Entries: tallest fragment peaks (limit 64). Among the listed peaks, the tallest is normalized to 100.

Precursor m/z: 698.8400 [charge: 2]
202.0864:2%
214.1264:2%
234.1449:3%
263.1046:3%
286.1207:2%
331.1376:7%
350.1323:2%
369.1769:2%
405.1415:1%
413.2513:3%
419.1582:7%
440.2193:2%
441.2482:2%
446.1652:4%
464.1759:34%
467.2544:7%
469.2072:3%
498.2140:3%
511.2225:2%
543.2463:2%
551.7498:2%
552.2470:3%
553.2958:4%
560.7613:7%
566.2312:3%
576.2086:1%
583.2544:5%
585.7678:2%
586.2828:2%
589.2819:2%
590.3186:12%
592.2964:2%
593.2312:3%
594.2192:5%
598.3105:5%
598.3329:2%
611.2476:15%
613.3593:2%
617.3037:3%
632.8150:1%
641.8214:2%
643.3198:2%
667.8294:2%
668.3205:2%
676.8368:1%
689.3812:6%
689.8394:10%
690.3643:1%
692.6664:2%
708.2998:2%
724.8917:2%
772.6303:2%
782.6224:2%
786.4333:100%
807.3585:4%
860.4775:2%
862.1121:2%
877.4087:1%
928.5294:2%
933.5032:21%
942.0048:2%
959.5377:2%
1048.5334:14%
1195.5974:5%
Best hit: [+57.0215]-GSFDFPVGDAISK - 75% / none of these - 25%
Measured neutral mass: 1395.665 Da
Assignments: y2 234.1449, int FD 263.1046, b3-H2O 331.1376, int SFD 350.1323, int PVGD 369.1769, b4-H2O 446.1652, b4 464.1759, y9^2 467.2544, int PVGDAI 553.2958, a5 583.2544, y6 590.3186, b5-H2O 593.2312, y11^2 598.3105, b5 611.2476, y12-H2O^2 632.8150, y12^2 641.8214, y7 689.3812, parent-H2O^2 689.8394, b6 708.2998, y8 786.4333, b7 807.3585, y9 933.5032, y10 1048.5334, y11 1195.5974

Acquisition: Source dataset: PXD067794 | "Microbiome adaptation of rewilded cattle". Source organism: Bos taurus. Sample conditions: material: feces; setting: rewilded free-ranging herd, forest and coastal foraging; extract: microbial cell protein, in-gel tryptic digest. Proteins were cut into peptides with trypsin. Instrument = timsTOF Pro.